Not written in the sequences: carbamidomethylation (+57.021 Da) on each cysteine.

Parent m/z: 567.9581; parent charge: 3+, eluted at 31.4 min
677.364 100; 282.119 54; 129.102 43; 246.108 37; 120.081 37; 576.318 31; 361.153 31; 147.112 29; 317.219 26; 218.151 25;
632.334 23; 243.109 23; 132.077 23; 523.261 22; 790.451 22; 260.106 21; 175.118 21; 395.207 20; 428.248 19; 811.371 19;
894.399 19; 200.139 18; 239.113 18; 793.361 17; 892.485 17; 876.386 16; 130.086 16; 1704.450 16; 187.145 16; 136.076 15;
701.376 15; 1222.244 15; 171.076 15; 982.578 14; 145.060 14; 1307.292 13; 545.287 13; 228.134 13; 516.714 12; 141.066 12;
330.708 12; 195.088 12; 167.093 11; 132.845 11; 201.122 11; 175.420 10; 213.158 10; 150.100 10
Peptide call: SGHIQSGGSTITMQVAK
Confidence: 99%
Mods: none
Chemical formula: C70H120N22O25S
Error: +0.5 ppm
Share of listed intensity explained: 62%
Backbone bonds with an ion: 11 of 16
Observed mass: 1700.852 Da
Residues the ladder does not order: S1-G2, S6-S9, M13-Q14
Matched peaks:
  677.364 y6+
  282.119 b3+
  129.102 y1-H2O+
  246.108 internal-GST
  576.318 y5+
  361.153 internal-TMQ
  147.112 y1+
  317.219 y3+
  218.151 y2+
  523.261 b5+
  790.451 y7+
  260.106 internal-MQ
  395.207 b4+
  428.248 y4-NH3+
  811.371 b9+
  894.399 b10-H2O+
  200.139 y2-H2O+
  793.361 b9-H2O+
  130.086 y1-NH3+
  145.060 b2+
  228.134 internal-QV
  195.088 internal-GH
  167.093 internal-GH-CO
  201.122 y2-NH3+

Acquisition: Protein cleavage by trypsin. Peptides were fragmented with HCD and the spectra were recorded on Q Exactive.